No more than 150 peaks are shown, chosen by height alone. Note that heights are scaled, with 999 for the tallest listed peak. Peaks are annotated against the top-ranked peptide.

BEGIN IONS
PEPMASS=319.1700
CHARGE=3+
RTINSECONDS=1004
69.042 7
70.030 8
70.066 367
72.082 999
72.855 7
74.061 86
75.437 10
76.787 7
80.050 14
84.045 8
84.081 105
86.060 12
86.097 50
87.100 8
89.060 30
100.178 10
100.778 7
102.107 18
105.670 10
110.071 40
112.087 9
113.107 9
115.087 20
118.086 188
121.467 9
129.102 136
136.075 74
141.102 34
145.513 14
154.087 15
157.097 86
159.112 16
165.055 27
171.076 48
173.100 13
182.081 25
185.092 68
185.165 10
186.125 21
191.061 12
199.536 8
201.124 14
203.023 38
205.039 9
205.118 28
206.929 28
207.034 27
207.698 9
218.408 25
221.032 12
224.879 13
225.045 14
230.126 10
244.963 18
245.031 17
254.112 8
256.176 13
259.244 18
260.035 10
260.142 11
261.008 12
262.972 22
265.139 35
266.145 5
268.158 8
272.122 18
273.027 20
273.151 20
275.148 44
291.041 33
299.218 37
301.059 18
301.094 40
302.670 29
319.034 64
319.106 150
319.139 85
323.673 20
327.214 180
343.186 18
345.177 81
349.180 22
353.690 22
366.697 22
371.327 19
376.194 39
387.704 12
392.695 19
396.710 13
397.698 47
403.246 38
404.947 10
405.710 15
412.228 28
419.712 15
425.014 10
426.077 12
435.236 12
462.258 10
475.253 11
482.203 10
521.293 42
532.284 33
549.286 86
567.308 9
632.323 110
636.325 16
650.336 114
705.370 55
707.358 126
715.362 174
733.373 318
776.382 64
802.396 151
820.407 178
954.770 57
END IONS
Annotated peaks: y1 +V 118.086, y2 +S 205.118, b2 +SP 185.092, b4 +AR 412.228, b5 +H 549.286, b5 2+ 275.148, b6 +T 650.336, b7 2+ +T 376.194, b8 2+ +S 419.712, b6-H2O 632.323, b7-H2O 733.373, b8-H2O 820.407, a2 157.097, a5 521.293, int PARH 462.258, imm(P) 70.066, imm(V) 72.082, imm(T) 74.061, imm(H) 110.071, imm(R-NH3) 112.087
Possible peptides:
  SPARHTTSV 99%
PTMs: none | Calculated monoisotopic mass: 954.4883 Da | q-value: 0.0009 | From protein: Dedicator of cytokinesis protein 4 (DOCK4, Q8N1I0) | Taxon: Homo sapiens | Precursor neutral mass: 954.488 Da | Order taken from the database: S1-P2, A3-R4

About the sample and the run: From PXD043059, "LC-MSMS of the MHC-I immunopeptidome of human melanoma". Source organism: Homo sapiens. Recorded for this sample: extract: MHC class I immunoprecipitated peptides. Protease: none. The spectra were recorded on orbitrap.